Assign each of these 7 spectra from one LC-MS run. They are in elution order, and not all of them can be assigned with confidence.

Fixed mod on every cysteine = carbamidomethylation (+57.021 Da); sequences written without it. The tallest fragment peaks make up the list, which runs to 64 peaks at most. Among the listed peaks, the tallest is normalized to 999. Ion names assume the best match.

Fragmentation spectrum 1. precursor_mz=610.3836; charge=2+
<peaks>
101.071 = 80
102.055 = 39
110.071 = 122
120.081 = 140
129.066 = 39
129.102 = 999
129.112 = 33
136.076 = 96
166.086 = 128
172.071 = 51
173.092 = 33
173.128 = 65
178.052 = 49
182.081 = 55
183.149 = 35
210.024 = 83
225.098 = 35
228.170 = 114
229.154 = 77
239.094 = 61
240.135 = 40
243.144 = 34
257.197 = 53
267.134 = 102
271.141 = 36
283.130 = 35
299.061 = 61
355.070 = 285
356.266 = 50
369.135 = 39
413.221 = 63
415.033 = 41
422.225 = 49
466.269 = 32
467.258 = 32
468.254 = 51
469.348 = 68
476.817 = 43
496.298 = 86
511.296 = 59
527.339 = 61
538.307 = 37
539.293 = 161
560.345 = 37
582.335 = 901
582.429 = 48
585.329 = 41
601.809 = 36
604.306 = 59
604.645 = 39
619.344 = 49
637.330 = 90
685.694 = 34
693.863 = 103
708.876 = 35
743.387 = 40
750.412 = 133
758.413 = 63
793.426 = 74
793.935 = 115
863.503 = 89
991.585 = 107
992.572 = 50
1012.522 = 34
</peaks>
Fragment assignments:
* 120.081 = F immonium
* 166.086 = y1
* 228.170 = b2
* 267.134 = y2
* 356.266 = b3
* 466.269 = y4
* 469.348 = b4
* 476.817 = b9²⁺
* 496.298 = y9²⁺
* 527.339 = b10²⁺
* 560.345 = y10²⁺
* 582.429 = b5
* 637.330 = y6
* 750.412 = y7
* 863.503 = y8
* 991.585 = y9
Top candidate: VKKILGNKATF picked at isotope +1 (confidence 99%)
Modified residues: none
Elemental formula: C57H99N15O14
Calculated monoisotopic mass: 1217.7496 Da
Precursor neutral mass: 1218.753 Da (M+1 peak)

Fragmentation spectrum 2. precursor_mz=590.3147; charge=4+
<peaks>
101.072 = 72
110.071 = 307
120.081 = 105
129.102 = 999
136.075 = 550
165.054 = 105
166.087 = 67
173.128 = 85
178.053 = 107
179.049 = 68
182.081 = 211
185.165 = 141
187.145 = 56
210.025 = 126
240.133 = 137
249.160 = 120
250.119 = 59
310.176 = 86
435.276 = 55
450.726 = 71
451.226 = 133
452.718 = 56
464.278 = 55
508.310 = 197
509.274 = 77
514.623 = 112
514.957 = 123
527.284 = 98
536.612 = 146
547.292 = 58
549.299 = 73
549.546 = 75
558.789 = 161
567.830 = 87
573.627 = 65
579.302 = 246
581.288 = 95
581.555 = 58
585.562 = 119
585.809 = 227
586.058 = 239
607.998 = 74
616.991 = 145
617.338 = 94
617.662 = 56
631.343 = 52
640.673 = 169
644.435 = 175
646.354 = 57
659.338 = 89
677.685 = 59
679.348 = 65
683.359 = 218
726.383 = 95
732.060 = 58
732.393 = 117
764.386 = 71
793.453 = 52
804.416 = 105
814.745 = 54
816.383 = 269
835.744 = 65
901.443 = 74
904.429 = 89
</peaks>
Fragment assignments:
* 101.072 = Q immonium
* 110.071 = H immonium
* 136.075 = Y immonium
* 182.081 = y1
* 310.176 = y2
* 509.274 = y4
* 514.623 = y12³⁺
* 514.957 = y12³⁺+i
* 536.612 = b13³⁺
* 579.302 = b14³⁺
* 585.562 = precursor-H2O⁴⁺
* 585.809 = precursor-NH3⁴⁺
* 586.058 = precursor-NH3⁴⁺+i
* 616.991 = b15³⁺
* 640.673 = b16³⁺
* 679.348 = b11²⁺
* 683.359 = b17³⁺
* 804.416 = b13²⁺
* 816.383 = b7
Top candidate: SRELTNDERKQIHQIAQKY picked at isotope +1 (confidence 90%)
Modified residues: none
Elemental formula: C100H165N33O33
Calculated monoisotopic mass: 2356.2248 Da
Precursor neutral mass: 2357.230 Da (M+1 peak)

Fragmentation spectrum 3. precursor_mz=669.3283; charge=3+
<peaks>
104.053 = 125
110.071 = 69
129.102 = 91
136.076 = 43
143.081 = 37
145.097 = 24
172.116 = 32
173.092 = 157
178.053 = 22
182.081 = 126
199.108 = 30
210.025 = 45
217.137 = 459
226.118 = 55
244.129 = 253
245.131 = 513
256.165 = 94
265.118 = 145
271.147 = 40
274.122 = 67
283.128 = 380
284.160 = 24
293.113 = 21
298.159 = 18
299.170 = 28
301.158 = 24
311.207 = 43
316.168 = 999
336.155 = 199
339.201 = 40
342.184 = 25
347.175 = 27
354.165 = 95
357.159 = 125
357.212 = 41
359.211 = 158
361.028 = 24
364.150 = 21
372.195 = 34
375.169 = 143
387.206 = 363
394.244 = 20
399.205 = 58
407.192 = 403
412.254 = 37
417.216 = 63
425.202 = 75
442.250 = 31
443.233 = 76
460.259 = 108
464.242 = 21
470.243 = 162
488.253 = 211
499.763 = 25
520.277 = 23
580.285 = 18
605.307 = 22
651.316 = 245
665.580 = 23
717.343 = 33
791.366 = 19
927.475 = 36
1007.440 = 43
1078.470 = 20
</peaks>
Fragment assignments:
* 110.071 = H immonium
* 136.076 = Y immonium
* 182.081 = y1
* 464.242 = y7²⁺
* 499.763 = y8²⁺
* 580.285 = y4
* 605.307 = b5
* 717.343 = y5
* 791.366 = b7
* 927.475 = y7
* 1007.440 = b9
* 1078.470 = b10
Top candidate: DLRGYGETDAPIHRQNY picked at isotope +1 (confidence 90%)
Modified residues: none
Elemental formula: C86H129N27O29
Calculated monoisotopic mass: 2003.9450 Da
Precursor neutral mass: 2004.963 Da (M+1 peak)

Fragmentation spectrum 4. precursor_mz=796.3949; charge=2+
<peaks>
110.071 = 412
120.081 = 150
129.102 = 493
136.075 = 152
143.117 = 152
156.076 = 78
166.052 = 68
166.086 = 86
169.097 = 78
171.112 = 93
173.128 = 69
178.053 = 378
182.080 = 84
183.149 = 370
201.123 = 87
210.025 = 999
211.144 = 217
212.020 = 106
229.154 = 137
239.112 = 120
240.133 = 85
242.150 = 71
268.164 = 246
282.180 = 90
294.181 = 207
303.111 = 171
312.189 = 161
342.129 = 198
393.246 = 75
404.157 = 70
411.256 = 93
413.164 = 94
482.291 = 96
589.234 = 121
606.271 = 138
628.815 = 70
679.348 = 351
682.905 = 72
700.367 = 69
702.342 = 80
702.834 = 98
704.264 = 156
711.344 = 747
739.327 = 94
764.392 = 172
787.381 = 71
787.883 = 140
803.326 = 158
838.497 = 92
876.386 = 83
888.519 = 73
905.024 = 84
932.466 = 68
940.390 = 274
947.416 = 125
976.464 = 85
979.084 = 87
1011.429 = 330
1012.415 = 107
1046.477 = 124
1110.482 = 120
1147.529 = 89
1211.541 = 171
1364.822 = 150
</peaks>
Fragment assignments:
* 110.071 = H immonium
* 143.117 = a2
* 166.052 = y1
* 171.112 = b2
* 239.112 = y2-CH4SO
* 268.164 = b3
* 294.181 = internal PIT-H2O
* 303.111 = y2
* 312.189 = internal PIT
* 404.157 = y3
* 411.256 = internal PITV
* 482.291 = b5
* 589.234 = y5
* 606.271 = y11²⁺
* 702.342 = y13-H2O²⁺
* 702.834 = y13-NH3²⁺
* 704.264 = y6
* 711.344 = y13²⁺
* 764.392 = precursor-CH4SO²⁺
* 787.381 = precursor-H2O²⁺
* 787.883 = precursor-NH3²⁺
* 803.326 = y7
* 876.386 = y8-CH4SO
* 888.519 = b9
* 940.390 = y8
* 1011.429 = y9
* 1110.482 = y10
* 1211.541 = y11
Top candidate: GLPITVAHVDGQTHM(ox) (confidence 98%)
Modified residues: oxidation on M15
Elemental formula: C68H110N20O22S
Calculated monoisotopic mass: 1590.7824 Da
Precursor neutral mass: 1590.775 Da
Peptide ends: one end was not made by the enzyme

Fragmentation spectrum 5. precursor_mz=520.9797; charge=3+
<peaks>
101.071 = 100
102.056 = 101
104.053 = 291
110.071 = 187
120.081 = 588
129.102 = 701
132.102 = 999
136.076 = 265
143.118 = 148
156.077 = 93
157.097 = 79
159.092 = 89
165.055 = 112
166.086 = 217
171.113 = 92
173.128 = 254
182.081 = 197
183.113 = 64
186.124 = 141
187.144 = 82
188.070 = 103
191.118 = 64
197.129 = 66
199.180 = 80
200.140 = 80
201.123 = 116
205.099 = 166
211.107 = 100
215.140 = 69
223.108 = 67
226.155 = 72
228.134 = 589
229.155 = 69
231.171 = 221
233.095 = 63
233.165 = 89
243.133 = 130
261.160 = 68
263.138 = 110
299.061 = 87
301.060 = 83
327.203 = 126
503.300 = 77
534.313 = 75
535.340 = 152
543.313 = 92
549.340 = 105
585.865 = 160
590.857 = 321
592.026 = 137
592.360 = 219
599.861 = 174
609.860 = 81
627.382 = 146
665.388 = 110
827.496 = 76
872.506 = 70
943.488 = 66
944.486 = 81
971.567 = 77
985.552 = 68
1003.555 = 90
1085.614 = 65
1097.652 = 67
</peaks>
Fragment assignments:
* 104.053 = M immonium
* 132.102 = y1
* 200.140 = a2
* 211.107 = b2-NH3
* 228.134 = b2
* 231.171 = y2
* 327.203 = b3
* 549.340 = b11²⁺
* 590.857 = b12-H2O²⁺
* 599.861 = b12²⁺
* 665.388 = b13²⁺
Top candidate: INVKKGSISGITMVL picked at isotope +1 (confidence 90%)
Modified residues: none
Elemental formula: C69H126N18O20S
Calculated monoisotopic mass: 1558.9116 Da
Precursor neutral mass: 1559.917 Da (M+1 peak)

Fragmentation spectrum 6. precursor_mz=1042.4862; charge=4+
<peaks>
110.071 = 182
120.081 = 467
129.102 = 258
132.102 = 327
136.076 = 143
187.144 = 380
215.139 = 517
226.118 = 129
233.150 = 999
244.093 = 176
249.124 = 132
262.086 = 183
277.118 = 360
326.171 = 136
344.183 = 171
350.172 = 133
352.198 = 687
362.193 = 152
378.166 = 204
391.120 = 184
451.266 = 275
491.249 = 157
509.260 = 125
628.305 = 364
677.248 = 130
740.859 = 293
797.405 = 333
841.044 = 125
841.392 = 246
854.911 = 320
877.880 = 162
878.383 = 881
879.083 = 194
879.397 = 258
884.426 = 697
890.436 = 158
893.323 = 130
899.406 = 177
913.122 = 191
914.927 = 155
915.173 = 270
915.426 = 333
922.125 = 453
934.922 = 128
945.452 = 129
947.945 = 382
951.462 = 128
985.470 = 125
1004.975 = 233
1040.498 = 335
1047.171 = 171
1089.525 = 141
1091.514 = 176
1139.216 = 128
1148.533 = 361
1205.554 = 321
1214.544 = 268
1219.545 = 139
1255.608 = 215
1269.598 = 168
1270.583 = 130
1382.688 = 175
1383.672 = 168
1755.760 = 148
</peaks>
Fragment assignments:
* 110.071 = H immonium
* 120.081 = F immonium
* 132.102 = y1
* 187.144 = a2
* 215.139 = b2
* 226.118 = internal PQ
* 233.150 = y2
* 244.093 = internal NE
* 249.124 = internal EF-CO
* 262.086 = internal M(ox)N
* 277.118 = internal EF
* 344.183 = y3-H2O
* 352.198 = b3
* 362.193 = y3
* 378.166 = internal FET
* 451.266 = b4
* 491.249 = y4-H2O
* 509.260 = y4
* 628.305 = b10²⁺
* 740.859 = b12²⁺
* 797.405 = b13²⁺
* 854.911 = b14²⁺
* 884.426 = b23³⁺
* 890.436 = b15²⁺
* 922.125 = b24³⁺
* 947.945 = b16²⁺
* 1004.975 = b17²⁺
* 1040.498 = b18²⁺
* 1089.525 = b29³⁺
* 1148.533 = b20²⁺
* 1205.554 = b21²⁺
* 1255.608 = b10
* 1269.598 = b22²⁺
* 1382.688 = b24²⁺
Top candidate: TIHVCQTRVCPQIDADNATDNKIISESAQM(ox)NEFETL picked at isotope +2 (confidence 55%) / TIHVCQTRVCPQIDADNATDNKIISESAQM(ox)N(deam)EFETL picked at isotope +1 (confidence 30%) / TIHVCQTRVCPQIDADNATDNKIISESAQ(deam)M(ox)NEFETL picked at isotope +1 (confidence 10%)
Either deamidation, or the instrument picked a heavier isotope.
Precursor neutral mass: 4165.916 Da (M+2 peak)

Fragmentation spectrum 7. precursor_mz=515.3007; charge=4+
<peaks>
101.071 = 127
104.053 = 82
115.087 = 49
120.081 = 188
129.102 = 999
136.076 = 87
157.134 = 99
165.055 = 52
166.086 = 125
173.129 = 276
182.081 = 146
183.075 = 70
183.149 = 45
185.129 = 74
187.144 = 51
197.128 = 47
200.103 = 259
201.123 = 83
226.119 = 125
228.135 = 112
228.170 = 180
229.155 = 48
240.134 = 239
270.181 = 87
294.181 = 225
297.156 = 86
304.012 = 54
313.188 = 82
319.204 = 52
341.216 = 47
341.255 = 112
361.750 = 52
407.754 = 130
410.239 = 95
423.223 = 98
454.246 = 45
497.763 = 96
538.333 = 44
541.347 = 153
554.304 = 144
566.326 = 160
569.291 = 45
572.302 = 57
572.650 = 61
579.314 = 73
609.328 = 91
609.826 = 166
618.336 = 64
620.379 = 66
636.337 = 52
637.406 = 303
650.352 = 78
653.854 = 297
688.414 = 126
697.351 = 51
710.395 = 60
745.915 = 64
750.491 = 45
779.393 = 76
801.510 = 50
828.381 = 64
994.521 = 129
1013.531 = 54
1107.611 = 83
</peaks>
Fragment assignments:
* 101.071 = Q immonium
* 120.081 = F immonium
* 166.086 = y1
* 228.135 = internal AGV
* 228.170 = b2
* 294.181 = y2
* 297.156 = internal PQA
* 313.188 = internal QAI
* 319.204 = b6²⁺
* 341.255 = b3
* 410.239 = internal IPQA
* 423.223 = y3
* 454.246 = y8²⁺
* 497.763 = y9²⁺
* 554.304 = y10²⁺
* 572.650 = y16³⁺
* 579.314 = y5
* 609.328 = y11-H2O²⁺
* 609.826 = y11-NH3²⁺
* 618.336 = y11²⁺
* 620.379 = b6-NH3
* 637.406 = b6
* 650.352 = y6
* 653.854 = y12²⁺
* 710.395 = y13²⁺
* 745.915 = y14²⁺
* 750.491 = b7
* 779.393 = y7
* 994.521 = y9
* 1107.611 = y10
Top candidate: VKIPQAIAQLSKEAGVEKF picked at isotope +2 (confidence 99%)
Modified residues: none
Elemental formula: C94H158N24O27
Calculated monoisotopic mass: 2055.1728 Da
Precursor neutral mass: 2057.174 Da (M+2 peak)

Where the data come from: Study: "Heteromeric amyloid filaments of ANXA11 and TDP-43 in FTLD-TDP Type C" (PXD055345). Biological source: Homo sapiens. Sample conditions: material: prefrontal cortex, sarkosyl-insoluble filament extract; clinical group: FTLD-TDP type C; extract: sarkosyl-insoluble, chymotrypsin digest; fraction: 3. Proteins were digested with chymotrypsin. The spectra come from Q Exactive Plus, and fragmentation was by HCD.